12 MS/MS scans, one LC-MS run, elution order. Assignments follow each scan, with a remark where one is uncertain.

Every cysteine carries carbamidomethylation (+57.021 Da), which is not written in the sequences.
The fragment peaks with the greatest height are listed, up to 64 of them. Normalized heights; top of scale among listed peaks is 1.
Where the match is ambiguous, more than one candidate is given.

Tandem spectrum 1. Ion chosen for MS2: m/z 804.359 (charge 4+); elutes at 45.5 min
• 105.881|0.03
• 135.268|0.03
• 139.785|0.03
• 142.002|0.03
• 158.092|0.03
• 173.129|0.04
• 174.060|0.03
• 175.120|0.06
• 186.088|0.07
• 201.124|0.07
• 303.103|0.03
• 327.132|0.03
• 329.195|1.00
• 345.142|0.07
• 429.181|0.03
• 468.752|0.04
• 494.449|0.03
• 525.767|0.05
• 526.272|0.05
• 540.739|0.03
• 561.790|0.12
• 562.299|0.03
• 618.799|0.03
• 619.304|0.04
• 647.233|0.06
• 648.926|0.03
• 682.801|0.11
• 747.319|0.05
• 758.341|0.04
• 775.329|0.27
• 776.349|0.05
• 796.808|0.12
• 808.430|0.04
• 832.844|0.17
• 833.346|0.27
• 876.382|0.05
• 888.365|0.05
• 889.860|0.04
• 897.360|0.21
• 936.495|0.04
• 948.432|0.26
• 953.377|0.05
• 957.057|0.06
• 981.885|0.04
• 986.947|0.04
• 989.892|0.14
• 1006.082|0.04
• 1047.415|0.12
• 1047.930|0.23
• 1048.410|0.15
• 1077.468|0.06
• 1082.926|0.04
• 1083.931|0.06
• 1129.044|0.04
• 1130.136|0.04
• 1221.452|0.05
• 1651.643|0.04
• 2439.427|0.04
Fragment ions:
175.120: y1
329.195: y3
876.382: y9
775.329: y15 2+
832.844: y16 2+
897.360: y17 2+
989.892: y19 2+
1047.415: y20 2+
1082.926: y21 2+
201.124: b2
808.430: b7
936.495: b8
468.752: b8 2+
525.767: b9 2+
618.799: b11 2+
158.092: y1-NH3
888.365: y17-H2O 2+
562.299: b5-NH3
173.129: a2
186.088: int. NA
327.132: int. GDPG
526.272: b9 2+ isotope
619.304: b11 2+ isotope
833.346: y16 2+ isotope
Top candidate: LSLQHTQQNADGQEDGESERN(+0.98)SNSSGDPGR 85%; else something else 15%
Modified residues: deamidation on N21

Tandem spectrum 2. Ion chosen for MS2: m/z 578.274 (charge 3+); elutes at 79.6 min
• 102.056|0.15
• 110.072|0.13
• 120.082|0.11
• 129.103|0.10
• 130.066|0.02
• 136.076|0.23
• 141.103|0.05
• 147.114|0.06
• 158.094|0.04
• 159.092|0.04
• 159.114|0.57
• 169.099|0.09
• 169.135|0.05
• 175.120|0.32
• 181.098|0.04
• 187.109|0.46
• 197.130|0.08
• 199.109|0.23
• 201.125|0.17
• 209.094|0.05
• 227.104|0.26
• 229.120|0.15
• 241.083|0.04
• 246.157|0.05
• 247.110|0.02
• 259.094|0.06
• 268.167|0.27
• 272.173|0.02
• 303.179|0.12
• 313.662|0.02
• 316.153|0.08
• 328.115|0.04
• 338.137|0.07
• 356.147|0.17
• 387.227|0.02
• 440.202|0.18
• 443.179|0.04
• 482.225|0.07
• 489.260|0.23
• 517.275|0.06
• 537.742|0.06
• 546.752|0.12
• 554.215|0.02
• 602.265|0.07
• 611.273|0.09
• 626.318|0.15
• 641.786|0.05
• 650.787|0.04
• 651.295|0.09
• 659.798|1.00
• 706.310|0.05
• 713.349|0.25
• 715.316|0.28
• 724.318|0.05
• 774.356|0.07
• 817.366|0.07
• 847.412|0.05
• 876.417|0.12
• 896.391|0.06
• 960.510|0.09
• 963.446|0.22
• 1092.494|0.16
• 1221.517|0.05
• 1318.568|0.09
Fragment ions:
175.120: y1
303.179: y2
489.260: y3
626.318: y4
313.662: y4 2+
713.349: y5
876.417: y6
963.446: y7
482.225: y7 2+
1092.494: y8
546.752: y8 2+
1221.517: y9
611.273: y9 2+
1318.568: y10
659.798: y10 2+
724.318: y11 2+
817.366: y13 2+
187.109: b2
158.094: y1-NH3
537.742: y8-H2O 2+
602.265: y9-H2O 2+
650.787: y10-H2O 2+
715.316: y11-H2O 2+
169.099: b2-H2O
268.167: b3-H2O
159.114: a2
199.109: int. Q(+0.98)P-CO
201.125: int. VQ(+0.98)-CO
227.104: int. Q(+0.98)P
229.120: int. VQ(+0.98)
241.083: int. EE-H2O
259.094: int. EE
316.153: int. SVQ(+0.98)
338.137: int. SYS
356.147: int. Q(+0.98)PE
443.179: int. PEES
102.056: imm(E)
110.072: imm(H)
136.076: imm(Y)
159.092: imm(W)
Top candidate: VSVQ(+0.98)PEESYSHWQR 99%
Modified residues: deamidation on Q4

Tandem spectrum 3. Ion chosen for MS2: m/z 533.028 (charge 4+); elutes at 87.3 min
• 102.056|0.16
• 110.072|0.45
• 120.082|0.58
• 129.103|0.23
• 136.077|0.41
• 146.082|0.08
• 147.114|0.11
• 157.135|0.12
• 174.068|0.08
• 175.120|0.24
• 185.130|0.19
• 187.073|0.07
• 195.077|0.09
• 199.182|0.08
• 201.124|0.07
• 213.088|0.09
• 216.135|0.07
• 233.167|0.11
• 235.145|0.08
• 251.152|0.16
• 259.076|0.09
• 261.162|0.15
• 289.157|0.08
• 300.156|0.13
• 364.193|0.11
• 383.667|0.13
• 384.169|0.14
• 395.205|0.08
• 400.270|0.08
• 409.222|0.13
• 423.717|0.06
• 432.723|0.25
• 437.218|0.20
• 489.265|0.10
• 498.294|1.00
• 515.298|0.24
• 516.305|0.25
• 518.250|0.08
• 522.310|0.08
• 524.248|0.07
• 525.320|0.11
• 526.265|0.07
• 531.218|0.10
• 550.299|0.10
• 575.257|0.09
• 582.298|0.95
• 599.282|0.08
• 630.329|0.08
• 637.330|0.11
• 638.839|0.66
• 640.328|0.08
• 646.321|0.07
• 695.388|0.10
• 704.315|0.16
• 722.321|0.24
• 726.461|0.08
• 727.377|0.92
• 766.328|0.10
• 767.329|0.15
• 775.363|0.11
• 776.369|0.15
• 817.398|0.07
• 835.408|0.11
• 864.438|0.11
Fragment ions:
147.114: y1
400.270: y3
515.298: y4
630.329: y5
727.377: y6
364.193: y6 2+
864.438: y7
432.723: y7 2+
489.265: y8 2+
582.298: y10 2+
638.839: y11 2+
695.388: y12 2+
129.103: y1-H2O
423.717: y7-H2O 2+
213.088: b2-CH4SO
259.076: b2-H2O
575.257: b5-H2O
722.321: b6-H2O
835.408: b7-H2O
102.056: a1
187.073: int. GE
216.135: int. SK
233.167: int. FI-CO
251.152: int. LH
261.162: int. FI
300.156: int. IGE
437.218: int. GELH
110.072: imm(H)
120.082: imm(F)
Top candidate: EM(+15.99)SKTFIIGELHPDDRPK 99%
Modified residues: oxidation on M2

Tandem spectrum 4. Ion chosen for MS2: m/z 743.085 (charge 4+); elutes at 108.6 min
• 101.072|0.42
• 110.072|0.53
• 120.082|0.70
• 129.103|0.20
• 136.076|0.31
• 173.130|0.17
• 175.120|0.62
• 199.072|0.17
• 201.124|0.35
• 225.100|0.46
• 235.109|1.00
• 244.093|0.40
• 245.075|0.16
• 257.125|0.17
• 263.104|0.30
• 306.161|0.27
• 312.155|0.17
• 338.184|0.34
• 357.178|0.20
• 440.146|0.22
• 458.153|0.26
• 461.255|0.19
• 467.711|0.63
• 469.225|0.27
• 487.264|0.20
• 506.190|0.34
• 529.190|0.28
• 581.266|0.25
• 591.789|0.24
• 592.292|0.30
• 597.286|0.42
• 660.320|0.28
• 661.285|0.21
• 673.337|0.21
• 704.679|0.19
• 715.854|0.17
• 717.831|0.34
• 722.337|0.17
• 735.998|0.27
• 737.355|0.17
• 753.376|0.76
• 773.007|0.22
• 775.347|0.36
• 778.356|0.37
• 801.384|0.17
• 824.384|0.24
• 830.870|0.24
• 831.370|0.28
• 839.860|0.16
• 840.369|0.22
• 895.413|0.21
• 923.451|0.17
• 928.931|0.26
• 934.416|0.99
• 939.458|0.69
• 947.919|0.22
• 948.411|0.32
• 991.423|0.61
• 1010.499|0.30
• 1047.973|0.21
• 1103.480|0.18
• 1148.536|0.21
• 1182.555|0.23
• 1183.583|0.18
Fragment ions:
175.120: y1
487.264: y5
673.337: y7
801.384: y8
591.789: y11 2+
660.320: y12 2+
717.831: y13 2+
775.347: y14 2+
839.860: y15 2+
991.423: y18 2+
661.285: y18 3+
1047.973: y19 2+
263.104: b2
506.190: b4
830.870: y15-H2O 2+
1103.480: y20-NH3 2+
235.109: a2
244.093: int. GEG
357.178: int. QDI
101.072: imm(Q)
110.072: imm(H)
120.082: imm(F)
592.292: y11 2+ isotope
831.370: y15-H2O 2+ isotope
840.369: y15 2+ isotope
Top candidate: DFQDIQQLSSEEN(+0.98)DHPFHQGEGPGTR 99%
Modified residues: deamidation on N13

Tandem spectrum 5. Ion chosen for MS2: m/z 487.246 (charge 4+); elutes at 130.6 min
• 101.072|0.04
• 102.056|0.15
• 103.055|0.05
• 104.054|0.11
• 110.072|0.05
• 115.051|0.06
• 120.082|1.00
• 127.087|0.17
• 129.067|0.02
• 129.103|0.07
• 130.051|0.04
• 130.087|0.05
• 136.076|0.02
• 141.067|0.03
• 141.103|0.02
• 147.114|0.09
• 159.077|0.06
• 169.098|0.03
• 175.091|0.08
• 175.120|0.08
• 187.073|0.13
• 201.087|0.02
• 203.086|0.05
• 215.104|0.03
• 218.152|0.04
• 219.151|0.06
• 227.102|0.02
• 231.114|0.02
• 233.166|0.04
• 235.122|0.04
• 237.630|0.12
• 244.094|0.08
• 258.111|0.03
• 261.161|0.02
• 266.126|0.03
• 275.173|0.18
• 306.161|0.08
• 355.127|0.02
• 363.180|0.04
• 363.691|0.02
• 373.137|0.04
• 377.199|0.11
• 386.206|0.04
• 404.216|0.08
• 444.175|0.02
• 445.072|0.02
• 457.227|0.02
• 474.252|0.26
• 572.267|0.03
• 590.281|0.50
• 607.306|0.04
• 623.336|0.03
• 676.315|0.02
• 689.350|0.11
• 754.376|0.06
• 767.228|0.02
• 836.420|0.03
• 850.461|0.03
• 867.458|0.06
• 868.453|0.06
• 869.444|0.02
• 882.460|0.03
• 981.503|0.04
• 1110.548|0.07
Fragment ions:
147.114: y1
218.152: y2
275.173: y3
404.216: y4
590.281: y6
689.350: y7
836.420: y8
607.306: b5
754.376: b6
867.458: b7
981.503: b9
1110.548: b10
129.103: y1-H2O
130.087: y1-NH3
386.206: y4-H2O
572.267: y6-H2O
115.051: int. GG
129.067: int. GA
159.077: int. GE-CO
187.073: int. GE
201.087: int. AE
215.104: int. VD
233.166: int. LF-CO
235.122: int. PH
244.094: int. GGE
258.111: int. AEG
261.161: int. LF
266.126: int. HQ
363.180: int. PHQ
373.137: int. DAEG
623.336: int. PHQLF
101.072: imm(Q)
102.056: imm(E)
104.054: imm(M)
110.072: imm(H)
120.082: imm(F)
Top candidate: MPHQLFIGGEFVDAEGAK 99%
Modified residues: none

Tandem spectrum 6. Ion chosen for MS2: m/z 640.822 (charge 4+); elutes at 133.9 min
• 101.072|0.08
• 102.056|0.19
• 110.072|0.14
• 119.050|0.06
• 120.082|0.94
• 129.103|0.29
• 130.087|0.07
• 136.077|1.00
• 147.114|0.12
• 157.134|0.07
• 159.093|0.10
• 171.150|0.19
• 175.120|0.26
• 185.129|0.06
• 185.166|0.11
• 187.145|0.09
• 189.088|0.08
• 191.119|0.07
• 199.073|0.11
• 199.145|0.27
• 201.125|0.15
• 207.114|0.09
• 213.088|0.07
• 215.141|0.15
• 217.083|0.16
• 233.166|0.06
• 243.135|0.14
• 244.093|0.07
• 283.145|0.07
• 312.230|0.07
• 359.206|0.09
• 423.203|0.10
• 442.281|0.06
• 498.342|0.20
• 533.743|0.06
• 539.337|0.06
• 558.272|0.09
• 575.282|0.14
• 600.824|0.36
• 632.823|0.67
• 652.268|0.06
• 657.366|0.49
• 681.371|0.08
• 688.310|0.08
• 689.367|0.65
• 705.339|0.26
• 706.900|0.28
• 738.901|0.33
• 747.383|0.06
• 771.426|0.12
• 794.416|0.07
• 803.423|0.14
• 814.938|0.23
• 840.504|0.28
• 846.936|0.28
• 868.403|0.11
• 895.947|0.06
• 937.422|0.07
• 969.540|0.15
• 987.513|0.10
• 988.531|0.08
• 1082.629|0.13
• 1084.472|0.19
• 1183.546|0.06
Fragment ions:
175.120: y1
423.203: y3
632.823: y11 2+
689.367: y12 2+
738.901: y13 2+
803.423: y14 2+
846.936: y15 2+
558.272: b4
705.339: b5
868.403: b6
1084.472: b8
1183.546: b9
359.206: y3-CH4SO
575.282: y5-CH4SO
987.513: y9-CH4SO
600.824: y11-CH4SO 2+
657.366: y12-CH4SO 2+
706.900: y13-CH4SO 2+
771.426: y14-CH4SO 2+
794.416: y14-H2O 2+
814.938: y15-CH4SO 2+
688.310: b5-NH3
937.422: b7-H2O
533.743: b8-H2O 2+
895.947: b15-H2O 2+
187.145: int. TL-CO
189.088: int. SE-CO
199.073: int. SE-H2O
201.125: int. LS
215.141: int. TL
217.083: int. SE
244.093: int. DQ
101.072: imm(Q)
102.056: imm(E)
120.082: imm(F)
136.077: imm(Y)
159.093: imm(W)
Top candidate: KWDQFYSEVLGRPTTLSETM(+15.99)R 90%
Modified residues: oxidation on M20

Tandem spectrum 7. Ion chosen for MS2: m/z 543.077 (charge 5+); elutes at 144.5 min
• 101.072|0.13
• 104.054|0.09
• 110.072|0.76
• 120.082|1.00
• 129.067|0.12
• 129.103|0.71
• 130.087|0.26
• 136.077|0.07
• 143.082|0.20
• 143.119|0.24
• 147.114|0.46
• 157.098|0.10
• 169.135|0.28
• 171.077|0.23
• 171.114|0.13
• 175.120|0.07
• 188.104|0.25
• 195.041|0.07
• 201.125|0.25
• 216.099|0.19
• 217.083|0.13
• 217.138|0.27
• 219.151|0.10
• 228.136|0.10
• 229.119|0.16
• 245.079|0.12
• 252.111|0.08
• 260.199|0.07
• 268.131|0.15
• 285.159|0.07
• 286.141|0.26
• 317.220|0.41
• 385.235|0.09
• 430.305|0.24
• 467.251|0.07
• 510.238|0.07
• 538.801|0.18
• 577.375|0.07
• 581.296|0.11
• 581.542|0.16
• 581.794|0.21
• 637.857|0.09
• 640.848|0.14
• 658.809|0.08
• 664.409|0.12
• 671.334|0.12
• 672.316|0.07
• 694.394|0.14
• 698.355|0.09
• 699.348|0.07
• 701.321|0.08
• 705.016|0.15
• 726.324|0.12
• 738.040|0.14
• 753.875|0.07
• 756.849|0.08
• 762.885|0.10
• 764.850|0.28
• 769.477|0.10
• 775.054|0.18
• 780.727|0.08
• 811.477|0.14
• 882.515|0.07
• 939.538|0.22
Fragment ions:
147.114: y1
260.199: y2
317.220: y3
430.305: y4
577.375: y5
664.409: y6
811.477: y7
882.515: y8
939.538: y9
538.801: y10 2+
640.848: y12 2+
698.355: y13 2+
762.885: y14 2+
671.334: y18 3+
705.016: y19 3+
738.040: y20 3+
780.727: y21 3+
216.099: b2
129.103: y1-H2O
130.087: y1-NH3
753.875: y14-H2O 2+
188.104: a2
129.067: int. GA
143.119: int. LG-CO
157.098: int. GV
171.114: int. LG
201.125: int. VT
217.083: int. ED-CO
228.136: int. VQ
229.119: int. VE
245.079: int. ED
252.111: int. HN
285.159: int. GVQ
101.072: imm(Q)
110.072: imm(H)
120.082: imm(F)
Top candidate: NTGVQVTHNHVEDGFHGAFSFLGLK 99%
Modified residues: none

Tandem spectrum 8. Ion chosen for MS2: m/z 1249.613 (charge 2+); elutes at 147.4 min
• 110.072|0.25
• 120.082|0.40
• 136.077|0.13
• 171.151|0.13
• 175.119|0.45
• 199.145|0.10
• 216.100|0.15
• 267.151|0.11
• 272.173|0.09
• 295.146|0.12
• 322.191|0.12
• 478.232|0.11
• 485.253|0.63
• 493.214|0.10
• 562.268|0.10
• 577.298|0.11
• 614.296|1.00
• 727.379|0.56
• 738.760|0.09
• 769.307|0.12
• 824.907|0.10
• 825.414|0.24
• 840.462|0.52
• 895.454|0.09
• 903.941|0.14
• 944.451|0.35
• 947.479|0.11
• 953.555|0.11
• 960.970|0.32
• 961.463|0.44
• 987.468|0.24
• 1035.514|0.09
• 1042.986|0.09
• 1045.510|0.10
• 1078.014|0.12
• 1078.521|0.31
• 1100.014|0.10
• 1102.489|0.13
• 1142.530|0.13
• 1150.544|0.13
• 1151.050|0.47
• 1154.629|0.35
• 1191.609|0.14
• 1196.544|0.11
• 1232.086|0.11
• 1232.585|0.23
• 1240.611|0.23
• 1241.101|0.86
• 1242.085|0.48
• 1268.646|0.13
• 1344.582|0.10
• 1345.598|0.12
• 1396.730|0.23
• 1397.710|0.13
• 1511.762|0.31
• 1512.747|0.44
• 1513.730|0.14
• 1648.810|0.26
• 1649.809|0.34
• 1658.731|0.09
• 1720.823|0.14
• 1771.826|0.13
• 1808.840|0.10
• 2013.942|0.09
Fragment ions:
175.119: y1
322.191: y2
485.253: y3
614.296: y4
727.379: y5
840.462: y6
953.555: y7
1154.629: y9
1268.646: y10
1396.730: y11
1511.762: y12
1648.810: y13
824.907: y13 2+
903.941: y15 2+
961.463: y16 2+
1042.986: y17 2+
1100.014: y18 2+
1150.544: y19 2+
199.145: b2
577.298: b5
987.468: b9
1102.489: b10
1344.582: b12
1658.731: b15
1771.826: b16
2013.942: b18
171.151: a2
1240.611: prec-H2O 2+
1241.101: prec-NH3 2+
216.100: int. TN
478.232: int. VTNY
110.072: imm(H)
120.082: imm(F)
136.077: imm(Y)
1649.809: y13 isotope
Top candidate: VVTNYN(+0.98)SAHDQNSNLLIEYFR 95%
Modified residues: deamidation on N6

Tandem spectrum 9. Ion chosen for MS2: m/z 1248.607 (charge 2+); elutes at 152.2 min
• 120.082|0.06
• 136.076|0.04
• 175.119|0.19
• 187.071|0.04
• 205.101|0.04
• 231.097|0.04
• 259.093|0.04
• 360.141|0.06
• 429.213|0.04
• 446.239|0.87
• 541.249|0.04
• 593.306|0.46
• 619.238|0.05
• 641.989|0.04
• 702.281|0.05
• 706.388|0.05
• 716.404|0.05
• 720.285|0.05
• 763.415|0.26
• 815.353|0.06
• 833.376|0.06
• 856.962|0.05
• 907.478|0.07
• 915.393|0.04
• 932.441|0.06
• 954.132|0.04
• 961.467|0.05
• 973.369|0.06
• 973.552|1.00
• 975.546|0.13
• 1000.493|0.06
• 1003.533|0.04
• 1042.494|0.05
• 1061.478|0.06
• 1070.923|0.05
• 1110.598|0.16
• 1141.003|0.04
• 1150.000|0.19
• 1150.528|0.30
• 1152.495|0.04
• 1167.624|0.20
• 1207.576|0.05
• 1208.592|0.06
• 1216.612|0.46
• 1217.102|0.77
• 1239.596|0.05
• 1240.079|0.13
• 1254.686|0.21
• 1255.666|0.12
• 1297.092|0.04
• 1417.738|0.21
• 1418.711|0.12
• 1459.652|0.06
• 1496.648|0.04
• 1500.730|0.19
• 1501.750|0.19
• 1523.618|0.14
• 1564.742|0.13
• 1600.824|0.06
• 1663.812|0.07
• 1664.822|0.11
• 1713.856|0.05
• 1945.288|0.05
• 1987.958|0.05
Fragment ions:
175.119: y1
446.239: y4
593.306: y5
706.388: y6
763.415: y7
973.552: y9
1110.598: y10
1167.624: y11
1417.738: y13
1564.742: y14
1663.812: y15
619.238: b5
720.285: b6
833.376: b7
932.441: b8
429.213: y4-NH3
702.281: b6-H2O
815.353: b7-H2O
1061.478: b9-H2O
1459.652: b13-CH4SO
205.101: a2
1239.596: prec-H2O 2+
1240.079: prec-NH3 2+
231.097: int. TE
259.093: int. EE
360.141: int. TEE
120.082: imm(F)
136.076: imm(Y)
1664.822: y15 isotope
Top candidate: MTEEQTLVM(+15.99)YSGHPLGLFPSSR 99%
Modified residues: oxidation on M9

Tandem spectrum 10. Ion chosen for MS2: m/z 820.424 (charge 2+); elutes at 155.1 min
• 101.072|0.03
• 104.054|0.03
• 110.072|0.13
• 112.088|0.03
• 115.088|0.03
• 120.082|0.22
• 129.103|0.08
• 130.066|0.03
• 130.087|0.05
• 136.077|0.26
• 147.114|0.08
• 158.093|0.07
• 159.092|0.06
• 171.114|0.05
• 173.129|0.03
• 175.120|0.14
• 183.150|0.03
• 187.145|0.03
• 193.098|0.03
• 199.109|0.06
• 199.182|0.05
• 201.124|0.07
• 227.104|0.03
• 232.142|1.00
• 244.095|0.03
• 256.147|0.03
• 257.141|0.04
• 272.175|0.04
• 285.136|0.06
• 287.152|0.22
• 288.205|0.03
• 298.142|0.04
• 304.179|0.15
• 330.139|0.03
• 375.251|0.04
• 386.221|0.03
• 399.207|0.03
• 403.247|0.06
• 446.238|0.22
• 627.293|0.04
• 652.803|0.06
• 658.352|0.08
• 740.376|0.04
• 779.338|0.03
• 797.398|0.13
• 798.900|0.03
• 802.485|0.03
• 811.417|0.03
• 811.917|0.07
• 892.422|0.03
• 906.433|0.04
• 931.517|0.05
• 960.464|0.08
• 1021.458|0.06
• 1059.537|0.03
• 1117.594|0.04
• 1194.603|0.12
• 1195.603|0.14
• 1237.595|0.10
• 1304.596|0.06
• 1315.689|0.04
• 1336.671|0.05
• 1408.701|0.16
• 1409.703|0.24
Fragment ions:
175.120: y1
232.142: y2
446.238: y4
779.338: y7
892.422: y8
1237.595: y11
1336.671: y12
304.179: b2
403.247: b3
1194.603: b10
1408.701: b12
158.093: y1-NH3
330.139: y3-NH3
287.152: b2-NH3
386.221: b3-NH3
931.517: b8-NH3
375.251: a3
811.417: prec-H2O 2+
171.114: int. PT-CO
173.129: int. LS-CO
199.109: int. PT
201.124: int. LS
104.054: imm(M)
112.088: imm(R-NH3)
120.082: imm(F)
1195.603: b10 isotope
1409.703: b12 isotope
Top candidate: FRVPTFLSMDVDGR 99%
Modified residues: none

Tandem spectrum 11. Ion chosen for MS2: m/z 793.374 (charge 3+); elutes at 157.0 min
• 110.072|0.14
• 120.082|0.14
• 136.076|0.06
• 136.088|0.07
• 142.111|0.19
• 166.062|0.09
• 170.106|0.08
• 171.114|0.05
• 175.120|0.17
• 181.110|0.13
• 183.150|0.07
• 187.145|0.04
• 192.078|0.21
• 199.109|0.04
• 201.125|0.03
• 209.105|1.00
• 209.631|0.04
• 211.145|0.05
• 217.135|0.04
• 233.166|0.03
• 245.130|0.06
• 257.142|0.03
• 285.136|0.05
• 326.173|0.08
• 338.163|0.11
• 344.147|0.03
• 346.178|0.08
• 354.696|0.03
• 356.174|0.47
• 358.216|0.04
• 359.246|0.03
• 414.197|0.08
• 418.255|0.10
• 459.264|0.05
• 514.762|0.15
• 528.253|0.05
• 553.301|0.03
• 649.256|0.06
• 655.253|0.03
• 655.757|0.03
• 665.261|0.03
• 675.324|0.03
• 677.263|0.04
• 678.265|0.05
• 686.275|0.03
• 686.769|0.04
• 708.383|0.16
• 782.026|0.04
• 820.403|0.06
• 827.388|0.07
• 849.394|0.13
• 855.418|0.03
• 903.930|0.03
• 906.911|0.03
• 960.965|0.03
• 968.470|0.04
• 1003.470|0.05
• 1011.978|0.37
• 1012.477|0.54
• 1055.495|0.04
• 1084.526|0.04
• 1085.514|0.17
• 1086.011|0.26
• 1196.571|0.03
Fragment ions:
175.120: y1
418.255: y3
209.631: y3 2+
827.388: y6
414.197: y6 2+
1055.495: y8
528.253: y8 2+
849.394: y13 2+
906.911: y14 2+
1011.978: y16 2+
1085.514: y17 2+
209.105: b2
356.174: b3
1003.470: y16-NH3 2+
338.163: b3-H2O
181.110: a2
183.150: int. PL-CO
211.145: int. PL
217.135: int. FP-CO
245.130: int. FP
257.142: int. HF-CO
285.136: int. HF
326.173: int. PLD
344.147: int. DLD
358.216: int. FPL
553.301: int. PLDVQ
110.072: imm(H)
120.082: imm(F)
136.076: imm(Y)
1012.477: y16 2+ isotope
1086.011: y17 2+ isotope
Top candidate: AHFPLDVQWNDLDYMDSRR 90%
Modified residues: none

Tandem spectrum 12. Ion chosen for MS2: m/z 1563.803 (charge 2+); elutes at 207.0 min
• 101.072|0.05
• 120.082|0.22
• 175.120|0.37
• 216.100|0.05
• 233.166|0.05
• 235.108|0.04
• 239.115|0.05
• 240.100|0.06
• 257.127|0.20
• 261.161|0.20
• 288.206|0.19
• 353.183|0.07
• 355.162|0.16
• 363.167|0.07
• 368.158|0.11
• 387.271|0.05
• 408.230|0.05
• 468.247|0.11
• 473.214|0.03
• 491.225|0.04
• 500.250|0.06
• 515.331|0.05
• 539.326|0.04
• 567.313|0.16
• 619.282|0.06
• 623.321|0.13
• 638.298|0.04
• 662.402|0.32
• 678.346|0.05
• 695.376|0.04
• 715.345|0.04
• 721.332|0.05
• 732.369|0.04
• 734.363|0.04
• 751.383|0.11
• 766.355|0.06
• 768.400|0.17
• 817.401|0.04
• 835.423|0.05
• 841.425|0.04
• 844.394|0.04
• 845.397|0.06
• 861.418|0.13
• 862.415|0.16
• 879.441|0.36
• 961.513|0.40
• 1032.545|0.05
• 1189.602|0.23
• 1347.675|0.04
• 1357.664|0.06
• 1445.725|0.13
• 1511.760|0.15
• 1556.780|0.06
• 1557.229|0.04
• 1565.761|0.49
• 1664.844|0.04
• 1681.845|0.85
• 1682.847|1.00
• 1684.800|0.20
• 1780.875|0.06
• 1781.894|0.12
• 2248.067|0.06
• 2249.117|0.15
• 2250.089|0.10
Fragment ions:
175.120: y1
288.206: y2
387.271: y3
515.331: y4
662.402: y5
961.513: y8
1681.845: y16
841.425: y16 2+
261.161: b2
408.230: b3
623.321: b5
751.383: b6
879.441: b7
862.415: b7-NH3
233.166: a2
216.100: int. SQ
235.108: int. FS
257.127: int. QQ
355.162: int. QPE
363.167: int. FSQ
468.247: int. PEQL
491.225: int. FSQQ
567.313: int. PEQLV
101.072: imm(Q)
120.082: imm(F)
1682.847: y16 isotope
Top candidate: LFFSQQQPEQLVPGPGPAPM(+15.99)PSDFQVLR 80%; else LFFSQQQPEQLVP(+15.99)GPGPAPMPSDFQVLR 10%

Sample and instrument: Sample origin: Homo sapiens. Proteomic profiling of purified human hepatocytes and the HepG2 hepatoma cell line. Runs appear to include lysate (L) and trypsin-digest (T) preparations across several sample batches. Recorded for this sample: method: Q Exactive, LC-MS/MS. Digestion of the proteins employed trypsin. Fragmentation: HCD.